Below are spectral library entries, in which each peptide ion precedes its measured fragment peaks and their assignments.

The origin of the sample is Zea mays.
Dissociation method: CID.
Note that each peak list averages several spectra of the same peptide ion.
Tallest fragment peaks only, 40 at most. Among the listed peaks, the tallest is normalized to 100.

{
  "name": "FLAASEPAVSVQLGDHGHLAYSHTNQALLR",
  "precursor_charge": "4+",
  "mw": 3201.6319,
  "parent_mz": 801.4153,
  "peakList": [[233.16, 27, "a2"], [261.15, 27, "b2"], [332.19, 35, "b3"], [341.14, 14], [359.15, 12, "internal-AASE"], [403.23, 14, "b4"], [490.26, 10, "b5"], [530.25, 12], [601.29, 18, "b6-H2O"], [619.30, 16, "b6"], [626.30, 14], [646.83, 13], [647.08, 13], [714.41, 11, "y6"], [773.05, 14, "y21^3+"], [806.08, 13, "y22^3+"], [815.46, 15, "y7"], [830.42, 10], [856.77, 12], [859.43, 16, "y15^2+"], [862.11, 100, "y24^3+"], [899.11, 13], [905.45, 18], [934.13, 17, "y26^3+"], [945.46, 25, "y17^2+"], [957.81, 16, "y27^3+"], [981.49, 19, "y28^3+"], [1002.00, 18, "y18^2+"], [1039.55, 11, "y9"], [1057.52, 12, "y19-NH3^2+"], [1066.03, 22, "y19^2+"], [1115.56, 13, "y20^2+"], [1159.08, 40, "y21^2+"], [1208.61, 12, "y22^2+"], [1292.66, 19, "y24^2+"]]
}
Est. probability: 99%

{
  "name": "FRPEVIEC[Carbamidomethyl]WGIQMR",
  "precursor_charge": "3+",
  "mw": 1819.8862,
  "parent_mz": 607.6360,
  "peakList": [[434.21, 14, "y3"], [530.27, 12, "b4"], [547.29, 22, "y4"], [601.33, 8, "a5"], [604.32, 100, "y5"], [629.33, 64, "b5"], [714.42, 12, "a6"], [742.42, 34, "b6"], [790.39, 56, "y6"], [792.39, 13], [843.46, 10, "a7"], [871.46, 37, "b7"], [940.48, 14], [950.43, 22, "y7"], [1031.48, 27, "b8"], [1061.45, 6, "y8-H2O"], [1079.46, 15, "y8"]]
}
Est. probability: 99%

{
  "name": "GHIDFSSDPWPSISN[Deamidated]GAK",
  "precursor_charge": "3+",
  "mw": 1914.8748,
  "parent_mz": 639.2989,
  "peakList": [[387.70, 17, "y8^2+"], [390.19, 5, "y4"], [474.29, 7], [477.22, 6, "y5"], [478.70, 11, "b9^2+"], [557.74, 5], [570.26, 7, "b5"], [571.74, 5, "b10^2+"], [590.30, 7, "y6"], [603.34, 20], [657.29, 6, "b6"], [677.34, 18, "y7"], [698.40, 13], [702.40, 7], [726.31, 4, "b7-H2O"], [744.32, 5, "b7"], [756.38, 7, "y8-H2O"], [774.39, 100, "y8"], [811.48, 4], [841.33, 7, "b8-H2O"], [859.35, 44, "b8"], [956.40, 20, "b9"], [960.47, 5, "y9"], [1114.48, 4, "a10"], [1142.48, 11, "b10"]]
}
Est. probability: 99%

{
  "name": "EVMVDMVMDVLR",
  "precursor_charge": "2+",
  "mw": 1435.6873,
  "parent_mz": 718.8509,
  "peakList": [[201.12, 11, "a2"], [229.11, 9, "b2"], [342.14, 9, "b3-H2O"], [360.15, 18, "b3"], [387.27, 7, "y3"], [413.21, 6], [441.21, 6, "b4-H2O"], [459.22, 5, "b4"], [502.29, 10, "y4"], [556.23, 10, "b5-H2O"], [574.25, 5, "b5"], [575.25, 7], [633.33, 52, "y5"], [687.28, 6, "b6-H2O"], [705.29, 7, "b6"], [732.40, 47, "y6"], [734.39, 7], [863.43, 43, "y7"], [878.53, 12], [978.46, 100, "y8"], [1077.53, 37, "y9"], [1208.57, 25, "y10"]]
}
Est. probability: 99%